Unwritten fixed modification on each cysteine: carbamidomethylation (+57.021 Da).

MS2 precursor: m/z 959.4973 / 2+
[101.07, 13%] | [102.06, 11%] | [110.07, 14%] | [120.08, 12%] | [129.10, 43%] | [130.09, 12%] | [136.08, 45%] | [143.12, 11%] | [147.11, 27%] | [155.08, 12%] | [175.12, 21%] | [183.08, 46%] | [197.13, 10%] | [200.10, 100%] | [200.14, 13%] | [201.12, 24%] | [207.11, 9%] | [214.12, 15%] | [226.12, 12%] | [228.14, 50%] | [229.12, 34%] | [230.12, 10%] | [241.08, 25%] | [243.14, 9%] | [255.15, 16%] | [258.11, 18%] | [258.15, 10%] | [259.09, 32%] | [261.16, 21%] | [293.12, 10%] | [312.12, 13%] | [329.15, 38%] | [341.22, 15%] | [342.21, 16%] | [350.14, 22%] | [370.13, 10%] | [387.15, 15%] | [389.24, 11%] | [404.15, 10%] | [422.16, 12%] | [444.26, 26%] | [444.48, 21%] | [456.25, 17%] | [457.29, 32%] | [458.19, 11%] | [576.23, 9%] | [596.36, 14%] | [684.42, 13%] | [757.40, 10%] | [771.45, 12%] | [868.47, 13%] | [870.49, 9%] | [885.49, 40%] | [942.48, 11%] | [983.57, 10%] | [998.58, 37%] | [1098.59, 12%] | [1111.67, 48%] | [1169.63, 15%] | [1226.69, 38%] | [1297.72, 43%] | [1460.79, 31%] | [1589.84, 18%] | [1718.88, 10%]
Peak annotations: 101.07 (imm(Q)), 102.06 (imm(E)), 129.10 (y1-18), 130.09 (y1-17), 136.08 (imm(Y)), 147.11 (y1), 183.08 (b2-17), 197.13 (internal-PV), 200.10 (b2), 200.14 (internal-IN-28), 201.12 (internal-DL-28), 214.12 (internal-VGG), 228.14 (internal-IN), 229.12 (internal-DL), 241.08 (internal-EE-18), 258.11 (internal-QE), 259.09 (internal-EE), 261.16 (y3), 293.12 (internal-EY), 312.12 (b3-17), 329.15 (b3), 341.22 (internal-LIN), 342.21 (internal-DLI), 350.14 (internal-YAD), 387.15 (internal-QEE), 404.15 (internal-EEY-18), 422.16 (internal-EEY), 456.25 (internal-DLIN), 457.29 (y5), 458.19 (b4), 596.36 (y6-17), 684.42 (y7), 771.45 (y8), 868.47 (y9-17), 885.49 (y9), 998.58 (y10), 1111.67 (y11), 1226.69 (y12), 1297.72 (y13), 1460.79 (y14), 1589.84 (y15), 1718.88 (y16)
Call: AQEEYADLINSARPVGGK
Probability correct: 99%
Other candidates: -
Mods: none
Formula: C82H132N24O29
Mass error: +10.9 ppm
Matched intensity: 79%
Backbone bonds with an ion: 13 of 17
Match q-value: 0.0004
Neutral mass: 1916.980 Da

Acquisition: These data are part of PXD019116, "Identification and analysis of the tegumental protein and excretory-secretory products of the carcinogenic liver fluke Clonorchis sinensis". Species listed for the study: Rattus norvegicus and Clonorchis sinensis. The peptides come from proteins digested with trypsin. Data were collected on LTQ Orbitrap Elite.